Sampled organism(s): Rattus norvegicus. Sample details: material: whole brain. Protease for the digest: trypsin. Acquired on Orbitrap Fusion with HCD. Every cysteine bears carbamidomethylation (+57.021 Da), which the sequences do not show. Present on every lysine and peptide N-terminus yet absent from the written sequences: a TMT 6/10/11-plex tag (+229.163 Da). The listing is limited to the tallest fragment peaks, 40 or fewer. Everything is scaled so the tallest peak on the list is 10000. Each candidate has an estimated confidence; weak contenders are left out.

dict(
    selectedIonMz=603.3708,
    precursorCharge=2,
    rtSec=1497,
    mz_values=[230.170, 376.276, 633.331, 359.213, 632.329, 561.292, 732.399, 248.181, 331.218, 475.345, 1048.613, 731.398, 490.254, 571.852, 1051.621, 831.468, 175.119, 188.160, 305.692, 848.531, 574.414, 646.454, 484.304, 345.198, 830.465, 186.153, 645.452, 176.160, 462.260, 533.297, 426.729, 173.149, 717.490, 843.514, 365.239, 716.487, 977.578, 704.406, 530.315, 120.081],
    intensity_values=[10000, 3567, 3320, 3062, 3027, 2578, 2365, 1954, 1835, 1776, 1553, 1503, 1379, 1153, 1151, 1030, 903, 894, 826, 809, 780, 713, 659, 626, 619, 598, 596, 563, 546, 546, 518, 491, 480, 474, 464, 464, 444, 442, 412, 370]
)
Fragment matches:
  376.276 y(1) +K
  475.345 y(2) +V
  574.414 y(3) +V
  645.452 y(4) +A
  716.487 y(5) +A
  359.213 b(1) +E
  490.254 b(2) +M
  561.292 b(3) +A
  632.329 b(4) +A
  731.398 b(5) +V
  830.465 b(6) +V
  331.218 a(1)
  462.260 a(2)
  533.297 a(3)
  230.170 cleaved tag
Matches:
#1 EMAAVVK: 0.99
Chemical formula: C48[13C]8H98N10[15N]2O14S | Mass error: +1.3 ppm | Protein: Aspartate aminotransferase, mitochondrial (Got2, P00507) | Location: 228-234 | Observed mass: 1204.727 Da | Residues the ladder does not order: none